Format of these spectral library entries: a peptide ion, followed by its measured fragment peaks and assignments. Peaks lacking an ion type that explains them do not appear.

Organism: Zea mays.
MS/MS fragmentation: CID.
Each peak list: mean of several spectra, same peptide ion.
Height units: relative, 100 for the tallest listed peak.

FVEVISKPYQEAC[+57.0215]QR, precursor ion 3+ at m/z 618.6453
342.195/7 = internal EVI
534.237/11 = y4
590.274/13 = y9++
633.792/9 = y10++
663.280/12 = y5
690.333/39 = y11++
739.861/35 = y12++
804.384/100 = y13++
954.400/10 = y7
1051.453/96 = y8
Posterior probability: 99%

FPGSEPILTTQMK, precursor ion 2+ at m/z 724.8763
389.174/11 = b4
490.222/15 = y4-NH3
500.207/14 = b5-H2O
507.252/14 = y4
518.216/41 = b5
608.298/20 = y5
651.332/100 = y12++
703.377/20 = y6-H2O
715.859/23 = p-H2O++
721.381/23 = y6
728.350/13 = b7
834.464/11 = y7
841.433/11 = b8
931.515/93 = y8
1025.513/18 = b10-H2O
1060.557/13 = y9
1147.585/8 = y10
1204.606/24 = y11
Posterior probability: 99%

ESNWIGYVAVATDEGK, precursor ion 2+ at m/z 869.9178
288.113/15 = internal ATD
313.112/10 = b3-H2O
331.117/18 = b3
471.227/25 = internal NWIG
489.202/37 = a4
499.184/17 = b4-H2O
517.195/58 = b4
549.242/19 = y5
602.281/21 = a5
612.273/10 = b5-H2O
613.251/20 = b5-NH3
620.280/36 = y6
630.277/39 = b5
687.299/12 = b6
719.347/34 = y7
790.381/45 = y8
850.361/13 = b7
889.452/34 = y9
1052.510/18 = y10
1109.531/100 = y11
1222.616/27 = y12
Posterior probability: 99%

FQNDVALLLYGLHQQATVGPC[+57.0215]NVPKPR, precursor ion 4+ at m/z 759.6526
276.130/60 = b2
400.174/35 = internal NDVA
484.252/43 = y8++
497.311/100 = y4
505.195/79 = b4
512.764/50 = y9++
513.263/52 = y9++ isotope
576.268/37 = a5
604.262/38 = b5
675.298/39 = b6
710.418/30 = y6
712.367/56 = y13++
750.063/59 = y20+++
787.755/38 = y21+++
788.380/30 = b7
811.433/64 = y22+++
901.466/35 = b8
920.814/45 = y25+++
929.976/50 = y17++
967.500/48 = y8
1011.505/57 = y18++
1068.046/52 = y19++
1124.591/45 = y20++
Posterior probability: 99%

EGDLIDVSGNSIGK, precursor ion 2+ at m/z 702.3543
284.082/9 = b3-H2O
302.092/21 = b3
387.181/14 = a4
397.165/11 = b4-H2O
399.216/3 = internal GDLI
404.244/4 = y4
415.175/22 = b4
500.263/11 = a5
510.247/10 = b5-H2O
518.284/3 = y5
528.258/14 = b5
575.305/15 = y6
625.272/9 = b6-H2O
643.282/11 = b6
662.337/53 = y7
714.361/3 = a7
724.339/3 = b7-H2O
742.350/7 = b7
761.404/28 = y8
858.418/4 = y9-H2O
859.410/6 = y9-NH3
876.430/100 = y9
989.512/36 = y10
1102.594/5 = y11
Posterior probability: 99%